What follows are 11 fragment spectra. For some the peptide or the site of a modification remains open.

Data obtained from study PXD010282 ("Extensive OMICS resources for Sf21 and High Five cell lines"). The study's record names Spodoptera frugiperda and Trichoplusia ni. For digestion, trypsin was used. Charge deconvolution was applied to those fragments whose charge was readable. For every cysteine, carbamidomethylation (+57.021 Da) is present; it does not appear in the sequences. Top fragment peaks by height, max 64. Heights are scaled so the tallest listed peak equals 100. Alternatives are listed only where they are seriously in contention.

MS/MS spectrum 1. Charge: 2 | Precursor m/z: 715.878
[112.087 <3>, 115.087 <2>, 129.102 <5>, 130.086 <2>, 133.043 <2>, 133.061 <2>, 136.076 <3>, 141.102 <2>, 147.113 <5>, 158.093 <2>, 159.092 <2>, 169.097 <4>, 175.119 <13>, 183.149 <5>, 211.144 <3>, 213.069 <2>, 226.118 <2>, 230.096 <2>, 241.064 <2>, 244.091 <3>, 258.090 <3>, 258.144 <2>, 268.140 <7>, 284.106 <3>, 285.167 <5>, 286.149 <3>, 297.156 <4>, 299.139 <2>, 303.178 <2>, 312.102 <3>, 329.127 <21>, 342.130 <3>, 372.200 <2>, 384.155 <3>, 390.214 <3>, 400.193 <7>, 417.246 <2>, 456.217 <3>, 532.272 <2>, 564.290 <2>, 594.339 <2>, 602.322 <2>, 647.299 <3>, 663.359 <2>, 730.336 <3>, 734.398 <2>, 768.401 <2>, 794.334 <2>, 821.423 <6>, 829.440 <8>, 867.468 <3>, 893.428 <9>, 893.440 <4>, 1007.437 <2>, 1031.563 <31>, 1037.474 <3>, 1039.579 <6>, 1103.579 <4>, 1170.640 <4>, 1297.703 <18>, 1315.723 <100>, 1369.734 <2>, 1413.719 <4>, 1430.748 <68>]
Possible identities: no peptide assigned

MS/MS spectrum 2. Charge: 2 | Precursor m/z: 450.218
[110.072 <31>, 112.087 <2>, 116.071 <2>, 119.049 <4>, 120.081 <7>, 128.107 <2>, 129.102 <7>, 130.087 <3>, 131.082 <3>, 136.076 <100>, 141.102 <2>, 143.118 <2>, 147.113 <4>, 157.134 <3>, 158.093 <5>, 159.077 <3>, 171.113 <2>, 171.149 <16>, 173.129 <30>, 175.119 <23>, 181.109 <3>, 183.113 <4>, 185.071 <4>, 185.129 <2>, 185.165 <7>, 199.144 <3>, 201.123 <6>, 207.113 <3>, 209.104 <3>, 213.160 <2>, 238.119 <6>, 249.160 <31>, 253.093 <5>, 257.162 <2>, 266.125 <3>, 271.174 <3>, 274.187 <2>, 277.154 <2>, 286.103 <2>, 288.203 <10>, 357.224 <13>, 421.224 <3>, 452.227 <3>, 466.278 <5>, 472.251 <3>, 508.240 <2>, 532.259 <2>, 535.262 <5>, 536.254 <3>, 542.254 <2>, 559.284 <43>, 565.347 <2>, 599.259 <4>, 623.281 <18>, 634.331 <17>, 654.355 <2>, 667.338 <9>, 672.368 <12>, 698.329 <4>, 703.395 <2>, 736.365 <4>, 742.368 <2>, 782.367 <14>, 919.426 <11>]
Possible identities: {"YLSDM[+15.9949]VR": "fairly confident"}
Bonds covered: 6 of 6
What each peak is: 112.087 imm(R-NH3) | 136.076 imm(Y) | 158.093 y1-NH3 | 175.119 y1 | 249.160 a2 | 257.162 y2-NH3 | 274.187 y2 | 277.154 b2 | 357.224 y3-CH4SO | 421.224 y3 | 472.251 y4-CH4SO | 536.254 y4 | 559.284 y5-CH4SO | 623.281 y5 | 672.368 y6-CH4SO | 736.365 y6

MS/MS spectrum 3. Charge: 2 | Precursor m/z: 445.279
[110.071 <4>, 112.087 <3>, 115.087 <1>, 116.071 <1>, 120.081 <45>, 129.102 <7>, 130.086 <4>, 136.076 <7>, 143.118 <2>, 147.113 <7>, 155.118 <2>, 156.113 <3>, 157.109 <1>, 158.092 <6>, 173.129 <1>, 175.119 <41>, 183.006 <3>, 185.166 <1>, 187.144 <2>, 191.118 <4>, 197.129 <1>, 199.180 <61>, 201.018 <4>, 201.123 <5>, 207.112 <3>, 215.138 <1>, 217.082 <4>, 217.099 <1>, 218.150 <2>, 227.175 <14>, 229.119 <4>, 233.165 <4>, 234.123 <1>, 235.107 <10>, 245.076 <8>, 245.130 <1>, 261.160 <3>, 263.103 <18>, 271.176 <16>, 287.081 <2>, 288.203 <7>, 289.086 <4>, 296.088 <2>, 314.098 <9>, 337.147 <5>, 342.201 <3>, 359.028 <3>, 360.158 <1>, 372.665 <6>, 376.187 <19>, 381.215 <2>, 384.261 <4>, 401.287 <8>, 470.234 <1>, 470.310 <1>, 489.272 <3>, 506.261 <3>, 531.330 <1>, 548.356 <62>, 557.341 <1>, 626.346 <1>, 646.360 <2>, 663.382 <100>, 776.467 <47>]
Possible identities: {"ILDFLLR": "doubtful", "LLDFLIR": "doubtful", "LIDFLIR": "doubtful"}
Mass alone cannot separate the I and L versions.
What each peak is (best match): 112.087 imm(R-NH3) | 120.081 imm(F) | 157.109 y1-H2O | 158.092 y1-NH3 | 175.119 y1 | 199.180 a2 | 201.123 int LD-CO | 227.175 b2 | 229.119 int LD | 233.165 int FL-CO | 235.107 int DF-CO | 261.160 int FL | 263.103 int DF | 271.176 y2-NH3 | 288.203 y2 | 342.201 b3 | 376.187 int LDF | 384.261 y3-NH3 | 401.287 y3 | 489.272 b4 | 531.330 y4-NH3 | 548.356 y4 | 646.360 y5-NH3 | 663.382 y5 | 776.467 y6

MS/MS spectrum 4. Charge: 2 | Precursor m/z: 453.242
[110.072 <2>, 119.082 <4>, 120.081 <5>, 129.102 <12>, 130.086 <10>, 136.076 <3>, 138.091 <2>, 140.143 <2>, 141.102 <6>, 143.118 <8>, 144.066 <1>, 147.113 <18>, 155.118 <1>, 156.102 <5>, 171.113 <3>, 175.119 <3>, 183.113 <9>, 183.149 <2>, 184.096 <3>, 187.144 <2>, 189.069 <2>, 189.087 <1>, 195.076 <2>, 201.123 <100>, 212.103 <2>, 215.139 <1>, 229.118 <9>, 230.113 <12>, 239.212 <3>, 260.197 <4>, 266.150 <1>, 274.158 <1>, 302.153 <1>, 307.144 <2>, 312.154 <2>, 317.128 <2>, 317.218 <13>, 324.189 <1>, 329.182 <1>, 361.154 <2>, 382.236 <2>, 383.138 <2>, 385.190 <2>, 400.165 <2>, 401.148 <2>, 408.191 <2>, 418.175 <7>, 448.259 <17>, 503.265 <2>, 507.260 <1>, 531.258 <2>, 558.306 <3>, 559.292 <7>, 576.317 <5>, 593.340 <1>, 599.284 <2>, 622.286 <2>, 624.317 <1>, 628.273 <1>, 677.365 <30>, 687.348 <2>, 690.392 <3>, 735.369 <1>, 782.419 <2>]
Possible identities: {"DLTQMGIK": "confident"}
Bonds covered: 6 of 7
What each peak is: 129.102 y1-H2O | 130.086 y1-NH3 | 143.118 int GI-CO | 147.113 y1 | 171.113 int GI | 187.144 int LT-CO | 189.069 int MG | 201.123 a2 | 212.103 int TQ-H2O | 215.139 int LT | 229.118 b2 | 230.113 int TQ | 260.197 y2 | 302.153 int MGI | 312.154 b3-H2O | 317.128 int QMG | 317.218 y3 | 361.154 int TQM | 418.175 int TQMG | 448.259 y4 | 559.292 y5-NH3 | 576.317 y5 | 628.273 b6-H2O | 677.365 y6

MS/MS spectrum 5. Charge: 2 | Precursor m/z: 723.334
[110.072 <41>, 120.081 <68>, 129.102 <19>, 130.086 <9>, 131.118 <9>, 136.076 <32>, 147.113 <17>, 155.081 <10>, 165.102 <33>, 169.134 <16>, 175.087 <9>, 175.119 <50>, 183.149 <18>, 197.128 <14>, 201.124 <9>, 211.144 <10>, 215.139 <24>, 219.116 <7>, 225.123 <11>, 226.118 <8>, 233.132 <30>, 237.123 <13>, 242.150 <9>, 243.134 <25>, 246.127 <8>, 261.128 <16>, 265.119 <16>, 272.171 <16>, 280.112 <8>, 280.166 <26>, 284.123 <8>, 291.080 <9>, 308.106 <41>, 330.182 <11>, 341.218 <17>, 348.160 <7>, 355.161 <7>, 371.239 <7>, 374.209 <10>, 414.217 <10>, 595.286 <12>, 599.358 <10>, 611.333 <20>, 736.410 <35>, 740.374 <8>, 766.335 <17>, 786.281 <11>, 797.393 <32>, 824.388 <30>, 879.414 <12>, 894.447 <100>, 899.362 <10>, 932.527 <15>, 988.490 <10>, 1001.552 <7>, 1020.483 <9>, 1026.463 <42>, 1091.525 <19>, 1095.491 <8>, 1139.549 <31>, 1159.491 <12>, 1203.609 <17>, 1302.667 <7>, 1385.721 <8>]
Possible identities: none found

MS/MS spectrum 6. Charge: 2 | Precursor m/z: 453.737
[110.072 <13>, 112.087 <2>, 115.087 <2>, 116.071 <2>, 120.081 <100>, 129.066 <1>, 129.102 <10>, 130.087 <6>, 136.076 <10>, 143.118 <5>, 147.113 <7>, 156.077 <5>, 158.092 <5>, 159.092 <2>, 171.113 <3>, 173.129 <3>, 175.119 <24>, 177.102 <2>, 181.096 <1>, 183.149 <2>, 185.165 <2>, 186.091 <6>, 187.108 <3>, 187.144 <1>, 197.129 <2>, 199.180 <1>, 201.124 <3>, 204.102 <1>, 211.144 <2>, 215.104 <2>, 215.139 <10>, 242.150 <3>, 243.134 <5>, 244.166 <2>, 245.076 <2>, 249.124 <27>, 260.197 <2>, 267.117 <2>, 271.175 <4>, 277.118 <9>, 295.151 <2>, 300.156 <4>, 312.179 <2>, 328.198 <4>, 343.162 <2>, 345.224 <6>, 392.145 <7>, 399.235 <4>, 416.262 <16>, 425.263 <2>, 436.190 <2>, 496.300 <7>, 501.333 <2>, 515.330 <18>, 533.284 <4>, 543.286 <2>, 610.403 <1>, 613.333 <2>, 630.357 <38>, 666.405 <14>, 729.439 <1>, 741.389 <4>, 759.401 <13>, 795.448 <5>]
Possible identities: {"FEDVAGLR": "fairly confident"}
Bonds covered: 6 of 7
What each peak is: 112.087 imm(R-NH3) | 120.081 imm(F) | 129.066 int AG | 143.118 int VA-CO | 158.092 y1-NH3 | 171.113 int VA | 175.119 y1 | 187.108 int DV-CO | 215.104 int DV | 242.150 int AGL | 245.076 int ED | 249.124 a2 | 271.175 y2-NH3 | 277.118 b2 | 328.198 y3-NH3 | 343.162 int DVAG | 345.224 y3 | 392.145 b3 | 399.235 y4-NH3 | 416.262 y4 | 515.330 y5 | 613.333 y6-NH3 | 630.357 y6 | 741.389 y7-H2O | 759.401 y7

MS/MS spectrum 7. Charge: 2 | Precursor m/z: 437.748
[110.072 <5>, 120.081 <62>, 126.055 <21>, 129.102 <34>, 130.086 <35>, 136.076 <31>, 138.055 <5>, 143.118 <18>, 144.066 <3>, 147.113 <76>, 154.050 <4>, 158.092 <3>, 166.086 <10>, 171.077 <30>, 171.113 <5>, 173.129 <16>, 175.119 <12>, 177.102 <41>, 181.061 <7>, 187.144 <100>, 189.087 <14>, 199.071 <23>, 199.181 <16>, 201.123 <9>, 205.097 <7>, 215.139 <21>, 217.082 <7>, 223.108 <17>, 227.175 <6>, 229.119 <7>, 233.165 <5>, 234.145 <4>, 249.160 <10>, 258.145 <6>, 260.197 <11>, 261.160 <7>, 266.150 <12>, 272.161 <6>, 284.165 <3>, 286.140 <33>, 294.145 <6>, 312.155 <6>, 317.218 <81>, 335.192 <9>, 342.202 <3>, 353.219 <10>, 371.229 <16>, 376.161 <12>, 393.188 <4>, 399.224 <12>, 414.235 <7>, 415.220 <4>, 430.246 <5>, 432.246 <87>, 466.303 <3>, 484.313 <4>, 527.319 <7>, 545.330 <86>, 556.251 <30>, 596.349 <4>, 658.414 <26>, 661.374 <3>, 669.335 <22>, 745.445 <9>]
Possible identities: {"ESLLDGIK": "confident"}
Bonds covered: 7 of 7
What each peak is: 129.102 y1-H2O | 130.086 y1-NH3 | 143.118 int GI-CO | 147.113 y1 | 171.113 int GI | 173.129 int SL-CO | 189.087 a2 | 199.071 b2-H2O | 199.181 int LL-CO | 201.123 int SL | 217.082 b2 | 227.175 int LL | 229.119 int LD | 260.197 y2 | 286.140 int LDG | 312.155 b3-H2O | 317.218 y3 | 342.202 int LLD | 399.224 int LLDG | 414.235 y4-H2O | 415.220 y4-NH3 | 432.246 y4 | 527.319 y5-H2O | 545.330 y5 | 658.414 y6 | 745.445 y7

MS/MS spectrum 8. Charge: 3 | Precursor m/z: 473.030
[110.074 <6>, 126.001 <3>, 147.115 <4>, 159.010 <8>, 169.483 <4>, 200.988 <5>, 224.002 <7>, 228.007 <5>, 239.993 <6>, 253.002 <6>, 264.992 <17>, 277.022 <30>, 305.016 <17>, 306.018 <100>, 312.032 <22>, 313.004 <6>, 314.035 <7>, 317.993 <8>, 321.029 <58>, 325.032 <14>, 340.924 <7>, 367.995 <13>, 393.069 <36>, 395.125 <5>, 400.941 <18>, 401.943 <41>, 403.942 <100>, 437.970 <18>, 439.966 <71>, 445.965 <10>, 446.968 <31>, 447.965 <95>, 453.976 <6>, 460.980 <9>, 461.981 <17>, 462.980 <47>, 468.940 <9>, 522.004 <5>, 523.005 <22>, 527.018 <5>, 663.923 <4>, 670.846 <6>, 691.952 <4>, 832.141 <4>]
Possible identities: not identified

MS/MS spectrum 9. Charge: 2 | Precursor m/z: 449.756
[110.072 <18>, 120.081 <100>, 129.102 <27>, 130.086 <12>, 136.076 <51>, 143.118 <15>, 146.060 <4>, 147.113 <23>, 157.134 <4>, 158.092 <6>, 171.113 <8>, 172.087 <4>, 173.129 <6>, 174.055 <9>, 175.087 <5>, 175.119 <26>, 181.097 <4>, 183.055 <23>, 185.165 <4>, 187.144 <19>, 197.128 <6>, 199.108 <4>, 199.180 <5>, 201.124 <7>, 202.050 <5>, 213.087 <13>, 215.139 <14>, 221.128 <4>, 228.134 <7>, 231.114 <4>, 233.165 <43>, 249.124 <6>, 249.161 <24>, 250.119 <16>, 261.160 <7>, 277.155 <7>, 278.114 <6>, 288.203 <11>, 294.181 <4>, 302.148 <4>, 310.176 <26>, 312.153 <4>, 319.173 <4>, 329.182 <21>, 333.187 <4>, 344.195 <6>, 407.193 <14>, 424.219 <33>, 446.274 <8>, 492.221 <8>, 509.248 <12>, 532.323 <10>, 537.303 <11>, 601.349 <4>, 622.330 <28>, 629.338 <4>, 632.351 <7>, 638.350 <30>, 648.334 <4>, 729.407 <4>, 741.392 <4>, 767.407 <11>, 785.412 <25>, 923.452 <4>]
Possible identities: {"IFTINYK": "fairly confident"}
Bonds covered: 6 of 6
What each peak is: 120.081 imm(F) | 129.102 y1-H2O | 130.086 y1-NH3 | 136.076 imm(Y) | 147.113 y1 | 187.144 int TI-CO | 197.128 int TI-H2O | 215.139 int TI | 221.128 int FT-CO | 228.134 int IN | 231.114 int FT-H2O | 233.165 a2 | 249.124 int FT | 250.119 int NY-CO | 261.160 b2 | 278.114 int NY | 310.176 y2 | 329.182 int TIN | 344.195 b3-H2O | 407.193 y3-NH3 | 424.219 y3 | 537.303 y4 | 638.350 y5 | 767.407 y6-H2O | 785.412 y6

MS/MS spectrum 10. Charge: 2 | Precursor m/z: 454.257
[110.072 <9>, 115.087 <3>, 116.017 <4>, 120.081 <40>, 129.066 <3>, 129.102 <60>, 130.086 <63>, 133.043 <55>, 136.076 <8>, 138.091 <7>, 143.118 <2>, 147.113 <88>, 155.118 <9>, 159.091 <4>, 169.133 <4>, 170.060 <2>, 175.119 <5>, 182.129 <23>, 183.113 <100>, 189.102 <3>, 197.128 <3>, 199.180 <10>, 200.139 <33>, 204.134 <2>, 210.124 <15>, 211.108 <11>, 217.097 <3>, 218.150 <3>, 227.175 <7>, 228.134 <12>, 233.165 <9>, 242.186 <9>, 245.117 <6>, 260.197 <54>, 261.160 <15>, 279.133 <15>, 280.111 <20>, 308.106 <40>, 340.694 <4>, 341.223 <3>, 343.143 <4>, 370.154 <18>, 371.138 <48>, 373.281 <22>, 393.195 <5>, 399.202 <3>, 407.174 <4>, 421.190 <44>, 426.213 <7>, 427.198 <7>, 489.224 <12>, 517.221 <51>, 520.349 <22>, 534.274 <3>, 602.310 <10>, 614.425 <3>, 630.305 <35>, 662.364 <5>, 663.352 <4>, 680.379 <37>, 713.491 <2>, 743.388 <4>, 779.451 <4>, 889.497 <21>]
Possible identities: {"QVCFLLK": "confident"}
Bonds covered: 6 of 6
What each peak is: 120.081 imm(F) | 129.102 y1-H2O | 130.086 y1-NH3 | 133.043 imm(C(cam)) | 147.113 y1 | 199.180 int LL-CO | 200.139 a2 | 210.124 b2-H2O | 211.108 b2-NH3 | 227.175 int LL | 228.134 b2 | 233.165 int FL-CO | 242.186 y2-H2O | 260.197 y2 | 261.160 int FL | 280.111 int CF-CO | 308.106 int CF | 340.694 y5++ | 370.154 b3-H2O | 371.138 b3-NH3 | 373.281 y3 | 407.174 int VCF | 421.190 int CFL | 517.221 b4-H2O | 520.349 y4 | 534.274 int CFLL | 630.305 b5-H2O | 663.352 y5-NH3 | 680.379 y5 | 743.388 b6-H2O | 779.451 y6

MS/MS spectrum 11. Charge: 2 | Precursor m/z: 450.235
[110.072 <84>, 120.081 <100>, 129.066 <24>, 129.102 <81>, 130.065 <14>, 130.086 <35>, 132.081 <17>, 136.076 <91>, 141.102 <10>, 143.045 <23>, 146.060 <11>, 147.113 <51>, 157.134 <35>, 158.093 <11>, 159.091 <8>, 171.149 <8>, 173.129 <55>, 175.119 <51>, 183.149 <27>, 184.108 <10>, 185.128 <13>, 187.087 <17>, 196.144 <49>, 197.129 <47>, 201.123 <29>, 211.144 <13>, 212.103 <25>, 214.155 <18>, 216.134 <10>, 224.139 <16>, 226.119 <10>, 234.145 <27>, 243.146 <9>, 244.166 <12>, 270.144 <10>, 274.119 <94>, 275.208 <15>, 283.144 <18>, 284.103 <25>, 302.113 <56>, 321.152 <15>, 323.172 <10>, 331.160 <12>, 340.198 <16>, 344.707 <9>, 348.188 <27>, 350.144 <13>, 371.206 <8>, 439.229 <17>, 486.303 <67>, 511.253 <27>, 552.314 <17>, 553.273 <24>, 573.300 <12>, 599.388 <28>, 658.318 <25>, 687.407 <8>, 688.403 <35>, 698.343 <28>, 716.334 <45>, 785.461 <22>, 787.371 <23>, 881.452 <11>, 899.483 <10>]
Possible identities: {"QIFYNSK": "fairly confident"}
Bonds covered: 5 of 6
What each peak is: 120.081 imm(F) | 129.102 y1-H2O | 130.086 y1-NH3 | 136.076 imm(Y) | 147.113 y1 | 214.155 a2 | 216.134 y2-H2O | 224.139 b2-H2O | 234.145 y2 | 321.152 y5-NH3++ | 331.160 y3-NH3 | 348.188 y3 | 371.206 b3-H2O | 511.253 y4 | 658.318 y5